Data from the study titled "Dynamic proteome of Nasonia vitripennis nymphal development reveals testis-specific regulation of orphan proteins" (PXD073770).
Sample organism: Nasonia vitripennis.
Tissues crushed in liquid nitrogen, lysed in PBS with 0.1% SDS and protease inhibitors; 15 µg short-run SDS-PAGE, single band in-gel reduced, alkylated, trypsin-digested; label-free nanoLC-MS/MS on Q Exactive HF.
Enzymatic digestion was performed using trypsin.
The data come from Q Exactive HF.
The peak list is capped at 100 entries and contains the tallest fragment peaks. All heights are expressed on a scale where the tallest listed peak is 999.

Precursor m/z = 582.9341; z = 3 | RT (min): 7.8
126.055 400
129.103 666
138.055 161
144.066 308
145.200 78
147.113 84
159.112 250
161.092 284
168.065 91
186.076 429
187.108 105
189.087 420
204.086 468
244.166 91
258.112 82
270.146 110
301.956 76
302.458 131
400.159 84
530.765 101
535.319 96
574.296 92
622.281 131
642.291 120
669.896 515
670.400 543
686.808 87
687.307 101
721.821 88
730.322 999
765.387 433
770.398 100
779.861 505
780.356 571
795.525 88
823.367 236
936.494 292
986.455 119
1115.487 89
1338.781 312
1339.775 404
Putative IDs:
  TSVSEQETDKSEHNR: confident, 99%
Mods: none
Elemental formula: C68H111N23O31
Precursor mass error: -0.7 ppm
Matched intensity: 38%
Backbone bonds with an ion: 9 of 14
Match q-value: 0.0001
Source protein: Uncharacterized protein (A0A7M7M237)
Position in protein: 3161-3175
Stretches of unproven order: T8-D9, S11-R15
Identified fragments:
ion	m/z
a2	161.092
b2	189.087
b3-H2O	270.146
y10^2	622.281
y5	642.291
y11^2	686.808
y11^2 M+1	687.307
y12-NH3^2	721.821
y12^2	730.322
y6	770.398
y13^2	779.861
y13^2 M+1	780.356
y14^2	823.367
y8	986.455
y9	1115.487